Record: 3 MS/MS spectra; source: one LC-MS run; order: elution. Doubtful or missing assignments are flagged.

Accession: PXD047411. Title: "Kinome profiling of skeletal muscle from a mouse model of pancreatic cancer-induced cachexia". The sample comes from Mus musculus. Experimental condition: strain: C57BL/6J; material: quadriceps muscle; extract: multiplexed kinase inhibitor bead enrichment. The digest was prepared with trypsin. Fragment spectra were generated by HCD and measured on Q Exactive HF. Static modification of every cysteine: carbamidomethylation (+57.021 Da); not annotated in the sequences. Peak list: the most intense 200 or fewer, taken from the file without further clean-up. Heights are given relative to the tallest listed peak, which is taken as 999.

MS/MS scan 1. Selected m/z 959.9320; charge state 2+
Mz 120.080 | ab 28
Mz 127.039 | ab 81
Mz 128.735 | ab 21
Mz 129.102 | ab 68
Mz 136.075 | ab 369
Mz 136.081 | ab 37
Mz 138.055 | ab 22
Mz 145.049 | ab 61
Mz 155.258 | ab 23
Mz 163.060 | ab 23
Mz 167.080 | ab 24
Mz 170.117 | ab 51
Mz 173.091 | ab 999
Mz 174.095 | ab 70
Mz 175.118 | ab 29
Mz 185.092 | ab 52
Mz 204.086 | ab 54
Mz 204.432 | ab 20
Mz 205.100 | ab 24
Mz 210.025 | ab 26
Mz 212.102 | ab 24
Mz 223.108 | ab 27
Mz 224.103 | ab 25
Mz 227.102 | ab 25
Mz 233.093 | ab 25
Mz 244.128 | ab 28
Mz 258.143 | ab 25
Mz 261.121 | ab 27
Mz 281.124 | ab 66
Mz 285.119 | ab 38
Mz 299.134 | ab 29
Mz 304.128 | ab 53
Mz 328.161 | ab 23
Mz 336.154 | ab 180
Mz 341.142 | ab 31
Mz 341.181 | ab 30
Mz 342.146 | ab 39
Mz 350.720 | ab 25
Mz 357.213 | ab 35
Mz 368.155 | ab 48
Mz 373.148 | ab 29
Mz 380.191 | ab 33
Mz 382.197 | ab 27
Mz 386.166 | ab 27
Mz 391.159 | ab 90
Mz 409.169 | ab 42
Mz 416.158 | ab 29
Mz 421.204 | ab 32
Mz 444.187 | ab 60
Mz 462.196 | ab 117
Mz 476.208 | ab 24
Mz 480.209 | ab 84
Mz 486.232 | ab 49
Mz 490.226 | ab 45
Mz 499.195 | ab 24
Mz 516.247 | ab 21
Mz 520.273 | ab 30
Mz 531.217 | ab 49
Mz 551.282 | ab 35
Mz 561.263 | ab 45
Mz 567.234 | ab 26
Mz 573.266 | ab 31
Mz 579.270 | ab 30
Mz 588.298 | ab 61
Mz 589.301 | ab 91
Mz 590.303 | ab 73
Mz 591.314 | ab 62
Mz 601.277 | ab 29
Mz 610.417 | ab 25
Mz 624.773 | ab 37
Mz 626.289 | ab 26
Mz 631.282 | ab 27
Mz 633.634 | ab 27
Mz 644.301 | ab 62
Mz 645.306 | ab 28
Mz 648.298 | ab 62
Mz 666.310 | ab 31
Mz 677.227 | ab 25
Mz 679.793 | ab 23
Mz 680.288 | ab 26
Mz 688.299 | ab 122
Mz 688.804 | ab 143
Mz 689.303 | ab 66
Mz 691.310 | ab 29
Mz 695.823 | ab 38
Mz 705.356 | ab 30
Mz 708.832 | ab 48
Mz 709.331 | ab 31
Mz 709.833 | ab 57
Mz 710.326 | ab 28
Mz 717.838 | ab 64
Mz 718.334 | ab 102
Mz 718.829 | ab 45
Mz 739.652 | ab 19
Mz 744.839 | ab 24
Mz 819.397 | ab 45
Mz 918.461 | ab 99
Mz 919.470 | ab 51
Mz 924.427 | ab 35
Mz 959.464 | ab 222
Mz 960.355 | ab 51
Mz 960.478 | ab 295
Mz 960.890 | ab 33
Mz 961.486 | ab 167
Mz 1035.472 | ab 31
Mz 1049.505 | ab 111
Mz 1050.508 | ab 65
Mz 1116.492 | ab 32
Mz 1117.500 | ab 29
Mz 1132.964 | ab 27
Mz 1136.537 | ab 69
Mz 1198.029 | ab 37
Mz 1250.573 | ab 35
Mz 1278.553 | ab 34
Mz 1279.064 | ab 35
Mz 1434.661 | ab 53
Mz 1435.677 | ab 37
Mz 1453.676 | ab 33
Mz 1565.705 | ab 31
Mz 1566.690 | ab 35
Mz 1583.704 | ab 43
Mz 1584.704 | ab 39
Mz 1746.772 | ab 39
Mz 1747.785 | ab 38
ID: KDLYANNVMSGGTTMYPG
Reliability: 99%
Next best: none
PTMs: none; Explained intensity: 41%; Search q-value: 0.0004; Organism: Mus musculus
Ions assigned: 173.091: y2; 136.075: Imm-Y; 336.154: y3; 1049.505: b9; 718.334: b14-NH3^2+; 918.461: b8; 391.159: GTTM internal; 174.095: y2 13C; 1136.537: b10; 1050.508: b9 13C; 717.838: b14-H2O^2+; 591.314: b5; 1434.661: b14-H2O; 919.470: b8 13C; 718.829: b14-NH3^2+ 13C; 819.397: b7; 1583.704: b15; 1746.772: b16; 1584.704: b15 13C; 1747.785: b16 13C; 1566.690: b15-NH3; 1250.573: b12; 357.213: b3; 1565.705: b15-H2O; 705.356: b6; 520.273: b4; 244.128: b2; 261.121: YP internal; 233.093: TM internal; 227.102: b2-NH3; 205.100: TM-CO internal; 328.161: NNV internal; 516.247: b9-H2O^2+

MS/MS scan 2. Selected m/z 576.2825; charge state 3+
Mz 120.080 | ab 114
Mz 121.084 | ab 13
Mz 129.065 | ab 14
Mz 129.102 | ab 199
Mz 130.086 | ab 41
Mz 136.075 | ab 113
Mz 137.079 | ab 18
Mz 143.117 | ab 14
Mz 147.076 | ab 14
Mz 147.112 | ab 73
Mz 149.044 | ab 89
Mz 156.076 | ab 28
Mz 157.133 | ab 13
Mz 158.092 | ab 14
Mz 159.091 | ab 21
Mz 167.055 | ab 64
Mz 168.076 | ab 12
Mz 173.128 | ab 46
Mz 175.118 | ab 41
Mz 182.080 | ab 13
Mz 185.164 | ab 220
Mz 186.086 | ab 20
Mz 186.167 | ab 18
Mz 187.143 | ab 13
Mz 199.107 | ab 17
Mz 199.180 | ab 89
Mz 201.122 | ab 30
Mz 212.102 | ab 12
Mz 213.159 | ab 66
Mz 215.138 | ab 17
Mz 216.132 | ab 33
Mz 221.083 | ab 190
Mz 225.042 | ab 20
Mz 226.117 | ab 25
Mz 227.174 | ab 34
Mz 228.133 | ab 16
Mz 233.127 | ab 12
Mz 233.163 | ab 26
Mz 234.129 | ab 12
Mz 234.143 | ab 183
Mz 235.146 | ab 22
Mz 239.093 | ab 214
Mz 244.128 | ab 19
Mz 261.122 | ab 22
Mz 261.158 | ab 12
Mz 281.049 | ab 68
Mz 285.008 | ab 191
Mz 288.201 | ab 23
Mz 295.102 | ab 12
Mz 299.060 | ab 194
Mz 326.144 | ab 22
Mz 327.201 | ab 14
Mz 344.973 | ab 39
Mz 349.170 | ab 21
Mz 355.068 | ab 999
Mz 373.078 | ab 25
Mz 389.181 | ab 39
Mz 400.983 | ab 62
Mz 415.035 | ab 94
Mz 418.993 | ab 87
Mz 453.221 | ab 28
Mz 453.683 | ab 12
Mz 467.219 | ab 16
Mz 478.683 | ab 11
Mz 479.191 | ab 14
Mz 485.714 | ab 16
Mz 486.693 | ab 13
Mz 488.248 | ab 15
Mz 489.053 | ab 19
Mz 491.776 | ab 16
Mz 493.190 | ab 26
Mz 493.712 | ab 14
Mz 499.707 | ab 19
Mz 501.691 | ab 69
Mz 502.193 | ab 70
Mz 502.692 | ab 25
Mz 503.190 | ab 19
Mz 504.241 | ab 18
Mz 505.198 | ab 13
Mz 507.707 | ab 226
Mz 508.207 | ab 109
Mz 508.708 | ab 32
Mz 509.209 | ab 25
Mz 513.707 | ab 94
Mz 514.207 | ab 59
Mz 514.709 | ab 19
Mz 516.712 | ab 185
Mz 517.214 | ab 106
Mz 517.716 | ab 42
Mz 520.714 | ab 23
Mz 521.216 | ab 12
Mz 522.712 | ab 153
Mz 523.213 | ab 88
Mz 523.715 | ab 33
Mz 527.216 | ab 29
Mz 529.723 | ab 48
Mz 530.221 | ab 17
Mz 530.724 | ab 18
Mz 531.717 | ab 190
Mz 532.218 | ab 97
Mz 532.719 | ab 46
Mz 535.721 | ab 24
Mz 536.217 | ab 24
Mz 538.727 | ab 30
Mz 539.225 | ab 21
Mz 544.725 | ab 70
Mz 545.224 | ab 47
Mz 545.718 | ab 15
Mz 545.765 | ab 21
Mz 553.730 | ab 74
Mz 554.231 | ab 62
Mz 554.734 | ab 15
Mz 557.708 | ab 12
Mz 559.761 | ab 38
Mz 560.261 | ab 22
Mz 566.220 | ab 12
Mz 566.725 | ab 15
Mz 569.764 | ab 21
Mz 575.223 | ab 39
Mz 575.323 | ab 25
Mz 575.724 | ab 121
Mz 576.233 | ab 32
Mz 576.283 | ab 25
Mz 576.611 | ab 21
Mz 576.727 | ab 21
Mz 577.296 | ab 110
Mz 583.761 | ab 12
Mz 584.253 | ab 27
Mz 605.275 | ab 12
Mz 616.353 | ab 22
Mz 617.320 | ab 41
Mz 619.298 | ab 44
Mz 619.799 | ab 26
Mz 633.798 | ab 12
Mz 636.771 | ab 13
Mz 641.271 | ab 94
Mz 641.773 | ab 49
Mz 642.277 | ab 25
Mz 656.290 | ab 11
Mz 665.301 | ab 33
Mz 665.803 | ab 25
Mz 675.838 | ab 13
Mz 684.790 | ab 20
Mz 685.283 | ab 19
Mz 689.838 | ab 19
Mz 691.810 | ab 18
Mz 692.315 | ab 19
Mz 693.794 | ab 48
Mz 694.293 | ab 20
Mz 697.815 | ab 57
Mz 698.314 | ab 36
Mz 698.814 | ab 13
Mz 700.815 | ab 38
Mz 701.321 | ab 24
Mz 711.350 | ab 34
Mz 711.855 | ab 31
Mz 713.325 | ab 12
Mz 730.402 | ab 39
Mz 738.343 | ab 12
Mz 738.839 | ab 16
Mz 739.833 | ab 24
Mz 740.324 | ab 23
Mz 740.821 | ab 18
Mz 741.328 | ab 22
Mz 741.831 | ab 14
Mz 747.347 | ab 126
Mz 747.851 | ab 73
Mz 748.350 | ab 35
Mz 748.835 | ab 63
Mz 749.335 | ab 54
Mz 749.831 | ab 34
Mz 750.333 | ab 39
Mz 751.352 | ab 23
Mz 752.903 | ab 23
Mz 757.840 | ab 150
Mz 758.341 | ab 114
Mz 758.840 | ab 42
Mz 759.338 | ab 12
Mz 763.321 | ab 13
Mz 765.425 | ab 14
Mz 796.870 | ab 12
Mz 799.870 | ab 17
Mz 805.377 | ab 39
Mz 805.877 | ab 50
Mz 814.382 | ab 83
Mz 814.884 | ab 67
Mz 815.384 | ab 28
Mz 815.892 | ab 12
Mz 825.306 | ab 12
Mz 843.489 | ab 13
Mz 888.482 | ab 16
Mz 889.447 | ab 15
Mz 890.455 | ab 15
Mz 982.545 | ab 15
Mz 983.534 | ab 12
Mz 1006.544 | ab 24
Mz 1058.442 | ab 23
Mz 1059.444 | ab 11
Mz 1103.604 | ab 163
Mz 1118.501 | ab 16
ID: VLNASAIPEGQFIDSK with a potassium ion in place of a proton (+37.956 Da); the site is not settled
Reliability: 90%
Next best: none
Ions assigned: 185.164: a2; 129.102: y1-H2O; 234.143: y2; 757.840: y14^2+; 758.341: y14^2+ 13C; 120.080: Imm-F; 814.382: y15^2+; 147.112: y1; 814.884: y15^2+ 13C; 213.159: b2; 748.835: y14-H2O^2+; 749.335: y14-H2O^2+ 13C; 805.877: y15-NH3^2+; 529.723: y9^2+; 758.840: y14^2+ 13C2; 130.086: y1-NH3; 805.377: y15-H2O^2+; 750.333: y14-H2O^2+ 13C3; 700.815: y13^2+; 749.831: y14-H2O^2+ 13C2; 665.301: y12^2+; 216.132: y2-H2O; 815.384: y15^2+ 13C2; 665.803: y12^2+ 13C; 576.283: prec^3+; 701.321: y13^2+ 13C; 520.714: y9-H2O^2+; 1058.442: y9; 235.146: y2 13C; 349.170: y3; 692.315: y13-NH3^2+; 186.167: a2 13C; 530.724: y9^2+ 13C2; 691.810: y13-H2O^2+; 530.221: y9^2+ 13C; 1118.501: b11; 327.201: b3; 121.084: Imm-F 13C; 759.338: y14^2+ 13C3; 521.216: y9-H2O^2+ 13C; 815.892: y15^2+ 13C3; 656.290: y12-H2O^2+; 1059.444: y9 13C

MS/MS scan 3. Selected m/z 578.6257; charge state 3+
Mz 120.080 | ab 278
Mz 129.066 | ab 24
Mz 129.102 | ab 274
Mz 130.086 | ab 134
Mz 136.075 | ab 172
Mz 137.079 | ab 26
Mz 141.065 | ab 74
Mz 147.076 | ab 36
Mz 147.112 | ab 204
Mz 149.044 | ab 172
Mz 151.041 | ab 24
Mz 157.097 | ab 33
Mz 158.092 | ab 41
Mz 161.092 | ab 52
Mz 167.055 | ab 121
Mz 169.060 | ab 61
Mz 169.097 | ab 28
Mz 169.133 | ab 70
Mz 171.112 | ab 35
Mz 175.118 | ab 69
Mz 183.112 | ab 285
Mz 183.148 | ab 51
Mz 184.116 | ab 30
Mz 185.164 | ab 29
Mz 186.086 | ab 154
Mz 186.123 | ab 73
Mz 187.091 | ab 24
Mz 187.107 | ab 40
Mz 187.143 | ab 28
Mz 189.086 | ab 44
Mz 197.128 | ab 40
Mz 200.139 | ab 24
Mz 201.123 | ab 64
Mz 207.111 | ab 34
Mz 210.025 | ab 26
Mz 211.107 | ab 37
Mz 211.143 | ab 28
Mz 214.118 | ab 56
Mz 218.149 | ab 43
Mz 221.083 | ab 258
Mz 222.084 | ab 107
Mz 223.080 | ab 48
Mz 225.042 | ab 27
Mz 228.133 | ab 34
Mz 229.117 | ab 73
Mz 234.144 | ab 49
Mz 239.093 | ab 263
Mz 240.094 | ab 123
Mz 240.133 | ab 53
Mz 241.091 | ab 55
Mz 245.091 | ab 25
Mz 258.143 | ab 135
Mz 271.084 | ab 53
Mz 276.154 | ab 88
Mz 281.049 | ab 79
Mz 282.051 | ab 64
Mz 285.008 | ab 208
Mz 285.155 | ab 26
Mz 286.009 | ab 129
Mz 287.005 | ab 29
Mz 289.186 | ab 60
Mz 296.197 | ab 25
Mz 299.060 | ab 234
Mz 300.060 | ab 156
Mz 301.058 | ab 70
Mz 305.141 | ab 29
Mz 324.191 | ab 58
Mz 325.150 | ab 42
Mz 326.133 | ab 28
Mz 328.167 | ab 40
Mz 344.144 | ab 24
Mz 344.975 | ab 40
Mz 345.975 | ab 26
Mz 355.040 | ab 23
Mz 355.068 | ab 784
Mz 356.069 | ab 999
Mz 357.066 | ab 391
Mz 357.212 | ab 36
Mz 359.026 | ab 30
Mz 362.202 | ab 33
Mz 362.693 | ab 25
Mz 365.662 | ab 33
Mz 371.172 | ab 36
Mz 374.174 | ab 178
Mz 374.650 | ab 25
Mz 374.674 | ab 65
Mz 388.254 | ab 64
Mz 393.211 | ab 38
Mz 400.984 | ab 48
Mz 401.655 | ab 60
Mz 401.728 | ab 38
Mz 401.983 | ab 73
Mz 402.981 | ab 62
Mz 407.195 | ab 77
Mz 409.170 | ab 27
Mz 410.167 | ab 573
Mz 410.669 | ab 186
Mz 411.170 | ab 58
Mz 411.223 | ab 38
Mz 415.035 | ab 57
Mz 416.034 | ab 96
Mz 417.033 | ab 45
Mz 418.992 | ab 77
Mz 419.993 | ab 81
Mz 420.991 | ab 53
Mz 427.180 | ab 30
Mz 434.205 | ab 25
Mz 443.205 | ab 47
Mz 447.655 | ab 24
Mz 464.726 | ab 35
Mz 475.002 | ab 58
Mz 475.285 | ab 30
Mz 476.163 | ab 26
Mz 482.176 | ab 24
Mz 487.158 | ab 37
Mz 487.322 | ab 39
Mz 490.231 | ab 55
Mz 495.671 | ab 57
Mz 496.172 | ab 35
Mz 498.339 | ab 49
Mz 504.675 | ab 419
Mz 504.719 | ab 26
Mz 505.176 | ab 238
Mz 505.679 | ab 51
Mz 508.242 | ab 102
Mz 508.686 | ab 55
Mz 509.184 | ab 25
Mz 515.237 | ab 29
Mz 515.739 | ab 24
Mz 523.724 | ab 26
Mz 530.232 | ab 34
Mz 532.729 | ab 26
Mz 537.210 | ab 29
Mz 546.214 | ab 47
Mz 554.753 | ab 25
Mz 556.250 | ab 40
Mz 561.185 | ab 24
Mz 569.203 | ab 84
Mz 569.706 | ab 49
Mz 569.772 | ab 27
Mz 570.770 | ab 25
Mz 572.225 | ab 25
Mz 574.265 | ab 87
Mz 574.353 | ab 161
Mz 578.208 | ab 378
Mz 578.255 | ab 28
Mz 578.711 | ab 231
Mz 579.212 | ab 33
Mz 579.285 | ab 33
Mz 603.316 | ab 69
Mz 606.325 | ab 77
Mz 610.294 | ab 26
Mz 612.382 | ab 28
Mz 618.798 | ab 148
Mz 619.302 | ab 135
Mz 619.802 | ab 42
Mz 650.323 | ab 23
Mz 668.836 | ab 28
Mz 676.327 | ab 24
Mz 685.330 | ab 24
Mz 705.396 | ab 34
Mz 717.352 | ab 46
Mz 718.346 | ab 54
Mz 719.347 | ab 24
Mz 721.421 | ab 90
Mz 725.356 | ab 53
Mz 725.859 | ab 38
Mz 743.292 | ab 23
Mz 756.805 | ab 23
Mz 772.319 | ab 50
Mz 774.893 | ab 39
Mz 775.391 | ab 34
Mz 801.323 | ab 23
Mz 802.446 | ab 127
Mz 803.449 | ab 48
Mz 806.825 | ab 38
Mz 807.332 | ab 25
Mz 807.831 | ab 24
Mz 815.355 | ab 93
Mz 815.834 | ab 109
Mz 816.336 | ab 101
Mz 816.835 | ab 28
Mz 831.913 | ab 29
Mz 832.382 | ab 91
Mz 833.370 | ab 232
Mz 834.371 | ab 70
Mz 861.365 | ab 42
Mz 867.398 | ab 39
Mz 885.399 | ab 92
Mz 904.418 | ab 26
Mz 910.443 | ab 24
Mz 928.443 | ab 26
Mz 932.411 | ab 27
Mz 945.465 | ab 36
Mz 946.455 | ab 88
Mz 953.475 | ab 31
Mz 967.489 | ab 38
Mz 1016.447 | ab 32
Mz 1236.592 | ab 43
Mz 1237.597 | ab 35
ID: ANVNVPADIPVMLQSK with a potassium ion in place of a proton (+37.956 Da) (unlocalised)
Reliability: 40%
Next best: none
Ions assigned: 129.102: y1-H2O; 147.112: y1; 186.086: b2; 618.798: y11^2+; 619.302: y11^2+ 13C; 130.086: y1-NH3; 802.446: y7; 606.325: y5; 169.060: b2-NH3; 725.356: y13^2+; 234.144: y2; 803.449: y7 13C; 1236.592: y11; 619.802: y11^2+ 13C2; 158.092: a2; 774.893: y14^2+; 725.859: y13^2+ 13C; 393.211: y7-NH3^2+; 401.728: y7^2+; 1237.597: y11 13C; 705.396: y6; 775.391: y14^2+ 13C; 362.202: y3; 475.285: y4; 831.913: y15^2+; 932.411: b9; 904.418: a9; 610.294: y11-NH3^2+; 285.155: b3; 187.091: b2 13C; 801.323: b8-H2O